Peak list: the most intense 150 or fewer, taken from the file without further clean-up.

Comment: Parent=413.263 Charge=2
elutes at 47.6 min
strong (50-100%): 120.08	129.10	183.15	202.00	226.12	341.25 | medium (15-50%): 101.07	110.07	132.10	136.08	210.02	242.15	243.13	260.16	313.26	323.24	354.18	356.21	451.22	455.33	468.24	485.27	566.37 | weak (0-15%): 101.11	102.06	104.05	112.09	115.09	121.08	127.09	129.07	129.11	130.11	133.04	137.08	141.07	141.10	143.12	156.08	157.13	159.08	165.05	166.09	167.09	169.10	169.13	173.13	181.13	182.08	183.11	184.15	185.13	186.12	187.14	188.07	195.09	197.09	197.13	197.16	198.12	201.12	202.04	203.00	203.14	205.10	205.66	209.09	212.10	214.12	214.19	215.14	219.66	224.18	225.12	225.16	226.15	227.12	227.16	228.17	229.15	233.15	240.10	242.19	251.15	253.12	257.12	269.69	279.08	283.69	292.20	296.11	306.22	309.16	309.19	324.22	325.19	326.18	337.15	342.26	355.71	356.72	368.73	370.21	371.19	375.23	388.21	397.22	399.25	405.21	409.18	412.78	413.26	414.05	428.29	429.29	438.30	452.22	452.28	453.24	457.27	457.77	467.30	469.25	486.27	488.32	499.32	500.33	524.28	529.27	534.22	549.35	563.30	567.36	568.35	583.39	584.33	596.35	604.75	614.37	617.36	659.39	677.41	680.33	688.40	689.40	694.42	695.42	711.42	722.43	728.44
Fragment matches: imm Q = 101.07, a1 = 101.11, y1 = 132.10, a2 = 214.19, b4^2 = 219.66, b2-H2O = 224.18, b2-NH3 = 225.16, y2-H2O = 242.15, b2 = 242.19, y2-NH3 = 243.13, y2 = 260.16, b5^2 = 283.69, a3 = 313.26, b3-H2O = 323.24, b3-NH3 = 324.22, int(VPQ) = 325.19, b3 = 341.25, b3 M+1 = 342.26, int(PQQ) = 354.18, y3-H2O = 370.21, y3-NH3 = 371.19, precursor^2 = 413.26, b4 = 438.30, int(VPQQ) = 453.24, y4-NH3 = 468.24, y4-NH3 M+1 = 469.25, y4 = 485.27, y4 M+1 = 486.27, b5 = 566.37, y5 = 584.33, b6 = 694.42, b6 M+1 = 695.42
Shortlist:
- KLVPQQL	almost certain, 99%
Monoisotopic mass: 824.5120 Da
Intensity explained: 37%
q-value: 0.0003
Source protein: Cytochrome c oxidase subunit 5B, mitochondrial (COX5B, P10606)
Protein positions: 121-127
Organism: Homo sapiens
Observed mass: 824.511 Da

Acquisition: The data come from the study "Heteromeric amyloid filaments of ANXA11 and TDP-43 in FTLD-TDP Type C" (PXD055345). The specimen is from Homo sapiens. Sample conditions: material: prefrontal cortex, sarkosyl-insoluble filament extract; clinical group: FTLD-TDP type C; extract: sarkosyl-insoluble, chymotrypsin digest; fraction: 3. The digestion used chymotrypsin. Acquired on Q Exactive Plus with HCD.